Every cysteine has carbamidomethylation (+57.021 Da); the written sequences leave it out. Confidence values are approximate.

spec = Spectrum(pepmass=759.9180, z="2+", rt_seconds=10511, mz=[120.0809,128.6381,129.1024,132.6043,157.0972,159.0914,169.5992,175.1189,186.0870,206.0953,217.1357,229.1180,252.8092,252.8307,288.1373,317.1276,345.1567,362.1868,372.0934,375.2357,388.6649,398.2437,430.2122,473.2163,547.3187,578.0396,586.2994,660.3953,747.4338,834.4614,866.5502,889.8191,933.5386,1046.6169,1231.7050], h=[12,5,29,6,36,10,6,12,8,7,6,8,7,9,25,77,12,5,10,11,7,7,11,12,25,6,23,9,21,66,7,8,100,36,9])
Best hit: [+43.0058]-LMGQIVSSITASLR
Match probability: 90%
PTMs: carbamylation on the N-terminus; Molecular formula: C64H115N19O21S; Backbone bonds with an ion: 11 of 13; Neutral mass: 1517.821 Da; Stretches of unproven order: T10-A11, S12-L13
Peaks accounted for: 129.1024 = a1 | 157.0972 = b1 | 175.1189 = y1 | 186.0870 = int(GQ) | 288.1373 = b2 | 317.1276 = int(MGQ) | 345.1567 = b3 | 375.2357 = y3 | 430.2122 = int(MGQI) | 473.2163 = b4 | 547.3187 = y5 | 586.2994 = b5 | 660.3953 = y6 | 747.4338 = y7 | 834.4614 = y8 | 933.5386 = y9 | 1046.6169 = y10 | 1231.7050 = y12

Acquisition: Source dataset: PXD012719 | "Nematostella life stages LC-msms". The sample was obtained from Nematostella vectensis. Cleaved with trypsin. Mass spectrometer: Q Exactive. Fragmentation method: HCD.